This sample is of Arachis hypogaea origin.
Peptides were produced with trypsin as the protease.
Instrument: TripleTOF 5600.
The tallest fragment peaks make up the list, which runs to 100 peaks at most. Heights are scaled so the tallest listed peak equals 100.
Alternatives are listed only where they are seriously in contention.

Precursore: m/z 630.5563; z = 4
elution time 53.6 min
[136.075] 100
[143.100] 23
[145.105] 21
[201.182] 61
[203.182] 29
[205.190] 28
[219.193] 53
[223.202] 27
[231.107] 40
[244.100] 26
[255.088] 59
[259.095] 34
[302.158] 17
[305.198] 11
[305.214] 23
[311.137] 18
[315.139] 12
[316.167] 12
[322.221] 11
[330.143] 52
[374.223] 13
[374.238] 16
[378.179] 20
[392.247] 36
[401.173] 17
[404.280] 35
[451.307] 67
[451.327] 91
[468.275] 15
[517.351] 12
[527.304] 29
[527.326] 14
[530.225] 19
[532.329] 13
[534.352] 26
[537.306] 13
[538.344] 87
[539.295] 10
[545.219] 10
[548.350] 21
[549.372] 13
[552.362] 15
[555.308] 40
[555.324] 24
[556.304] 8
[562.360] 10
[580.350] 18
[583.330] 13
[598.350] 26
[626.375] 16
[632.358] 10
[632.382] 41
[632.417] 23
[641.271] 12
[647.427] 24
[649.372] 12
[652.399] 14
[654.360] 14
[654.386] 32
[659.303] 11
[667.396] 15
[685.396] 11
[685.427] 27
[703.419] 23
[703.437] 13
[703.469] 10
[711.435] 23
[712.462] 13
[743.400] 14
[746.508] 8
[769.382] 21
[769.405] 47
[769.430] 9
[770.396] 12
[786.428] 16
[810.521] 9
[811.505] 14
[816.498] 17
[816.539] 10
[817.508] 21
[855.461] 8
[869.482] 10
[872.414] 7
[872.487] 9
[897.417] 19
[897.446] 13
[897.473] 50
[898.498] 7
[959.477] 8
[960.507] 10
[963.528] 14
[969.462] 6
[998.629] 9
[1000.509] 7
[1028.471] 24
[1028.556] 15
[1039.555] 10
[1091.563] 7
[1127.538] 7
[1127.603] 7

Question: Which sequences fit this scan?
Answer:
- (itraq8)-SYVDQMVTEAQDYFSK(itraq8) | 99%

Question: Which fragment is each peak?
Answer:
immonium Y: 136.075
tag ion: 305.214
b1: 392.247
y1: 451.327
a2: 527.304
b2-H2O: 537.306
y2: 538.344
b2: 555.308
a3: 626.375
b3: 654.386
y3-H2O: 667.396
y3: 685.427
b4: 769.405
b5: 897.473
y5: 963.528
y6: 1091.563
b7: 1127.603

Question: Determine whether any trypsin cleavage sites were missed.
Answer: No.

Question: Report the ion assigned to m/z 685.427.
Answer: Peak at m/z 685.427, assigned y3: the last 3 residues (FSK), charge 1+.

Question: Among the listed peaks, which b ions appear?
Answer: b1, b2, b3, b4, b5 and b7.

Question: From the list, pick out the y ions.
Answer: y1, y2, y3, y5 and y6.